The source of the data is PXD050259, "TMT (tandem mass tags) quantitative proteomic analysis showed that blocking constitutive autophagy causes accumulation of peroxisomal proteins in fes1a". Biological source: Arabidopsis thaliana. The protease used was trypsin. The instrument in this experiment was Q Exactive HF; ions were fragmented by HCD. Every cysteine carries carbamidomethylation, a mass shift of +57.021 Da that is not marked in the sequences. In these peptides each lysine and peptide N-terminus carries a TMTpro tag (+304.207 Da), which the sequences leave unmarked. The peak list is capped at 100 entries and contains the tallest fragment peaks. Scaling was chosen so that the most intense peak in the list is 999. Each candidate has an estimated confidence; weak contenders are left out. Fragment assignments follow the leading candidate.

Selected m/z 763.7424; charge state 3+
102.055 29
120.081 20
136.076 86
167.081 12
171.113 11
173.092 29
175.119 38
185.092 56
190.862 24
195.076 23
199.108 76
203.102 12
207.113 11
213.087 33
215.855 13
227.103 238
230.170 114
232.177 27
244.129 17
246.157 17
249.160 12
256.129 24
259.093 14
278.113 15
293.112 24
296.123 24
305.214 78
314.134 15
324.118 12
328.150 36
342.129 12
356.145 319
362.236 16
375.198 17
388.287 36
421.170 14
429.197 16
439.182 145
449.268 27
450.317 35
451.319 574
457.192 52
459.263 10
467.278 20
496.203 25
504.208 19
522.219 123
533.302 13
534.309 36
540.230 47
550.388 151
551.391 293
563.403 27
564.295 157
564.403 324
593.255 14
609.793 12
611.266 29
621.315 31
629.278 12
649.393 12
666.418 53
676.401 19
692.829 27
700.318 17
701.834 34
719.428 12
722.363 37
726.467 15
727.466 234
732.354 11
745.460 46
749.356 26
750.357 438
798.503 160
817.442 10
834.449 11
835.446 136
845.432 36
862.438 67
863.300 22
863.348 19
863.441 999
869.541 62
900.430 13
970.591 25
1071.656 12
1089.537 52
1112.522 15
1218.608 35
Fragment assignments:
y1 +K 451.32
y2 +L 564.40
y3 +Y 727.47
y4 +A 798.50
y5 +A 869.54
y6 +T 970.59
b1 +G 362.24
b2 +S 449.27
b3 +N(+0.98) 564.30
b4 +G 621.32
b5 +E 750.36
b6 +I 863.44
b8 +PE 1089.54
b5-18 732.35
b6-18 845.43
a5 722.36
a6 835.45
internal TA 173.09
internal TT-18 185.09
internal PE-28 199.11
internal TT 203.10
internal PE 227.10
internal TAA 244.13
internal EE 259.09
internal PEE 356.15
internal PEET 457.19
internal PEETTA 629.28
imm. E 102.06
imm. Y 136.08
tag ion 305.21
Ranking:
1. GSN(+0.98)GEIPEETTAAYLK, probability 99%
Chemical formula: C88[13C]14H163N19[15N]4O35; Error: +0.9 ppm; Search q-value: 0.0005; From protein: Glycerophosphodiester phosphodiesterase GDPD5 (GDPD5, Q9C907); Protein's organism: Arabidopsis thaliana; Observed mass: 2288.205 Da; Order not shown by the fragments: P7-E8, E9-T10